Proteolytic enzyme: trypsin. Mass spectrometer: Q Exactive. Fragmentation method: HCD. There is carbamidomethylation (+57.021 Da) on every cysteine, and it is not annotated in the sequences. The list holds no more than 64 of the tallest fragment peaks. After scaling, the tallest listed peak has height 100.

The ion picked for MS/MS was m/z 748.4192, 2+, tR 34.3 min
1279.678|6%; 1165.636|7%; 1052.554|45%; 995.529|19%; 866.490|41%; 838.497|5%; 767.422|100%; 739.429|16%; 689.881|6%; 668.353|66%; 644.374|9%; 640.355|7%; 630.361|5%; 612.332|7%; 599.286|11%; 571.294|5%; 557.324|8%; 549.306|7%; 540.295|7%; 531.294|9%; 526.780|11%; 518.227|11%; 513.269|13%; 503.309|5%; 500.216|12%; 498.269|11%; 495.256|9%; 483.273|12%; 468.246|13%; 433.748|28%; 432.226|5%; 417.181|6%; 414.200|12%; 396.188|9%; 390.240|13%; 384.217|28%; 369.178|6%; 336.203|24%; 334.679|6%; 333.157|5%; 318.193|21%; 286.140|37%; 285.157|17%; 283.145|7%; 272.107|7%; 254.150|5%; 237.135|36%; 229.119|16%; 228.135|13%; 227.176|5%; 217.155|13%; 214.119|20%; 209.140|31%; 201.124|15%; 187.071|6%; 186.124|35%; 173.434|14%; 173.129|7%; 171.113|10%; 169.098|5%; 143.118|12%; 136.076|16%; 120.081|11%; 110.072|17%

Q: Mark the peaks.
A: 217.155 [y2+] | 237.135 [b2+] | 336.203 [b3+] | 483.273 [b4+] | 540.295 [b5+] | 668.353 [b6+] | 767.422 [b7+] | 384.217 [b7++] | 866.490 [b8+] | 433.748 [b8++] | 995.529 [b9+] | 498.269 [b9++] | 1052.554 [b10+] | 526.780 [b10++] | 1165.636 [b11+] | 1279.678 [b12+] | 689.881 [b13++] | 612.332 [y6-H2O+] | 318.193 [b3-H2O+] | 209.140 [a2+] | 640.355 [a6+] | 739.429 [a7+] | 838.497 [a8+] | 143.118 [GL-CO internal] | 171.113 [GL internal] | 186.124 [NV-CO internal] | 187.071 [EG internal] | 201.124 [VE-CO internal] | 214.119 [NV internal] | 228.135 [QV internal] | 229.119 [VE internal] | 285.157 [GQV internal] | 286.140 [VEG internal] | 333.157 [FGQ internal] | 414.200 [EGLN internal] | 432.226 [VFGQ internal] | 110.072 [H immonium] | 120.081 [F immonium]

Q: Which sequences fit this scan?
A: HVVFGQVVEGLNVV
Certainty: 99%

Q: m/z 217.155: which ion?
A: The peak at m/z 217.155 comes from y2+, that is, the last 2 residues (VV), charge 1+.

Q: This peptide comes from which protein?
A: Peptidyl-prolyl cis-trans isomerase CYP19-1 (CYP19-1, Q38900), residues 134 to 147.

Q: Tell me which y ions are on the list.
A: y2.

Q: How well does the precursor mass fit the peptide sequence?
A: Referenced to the computed m/z of 748.4170, the error is +2.9 ppm.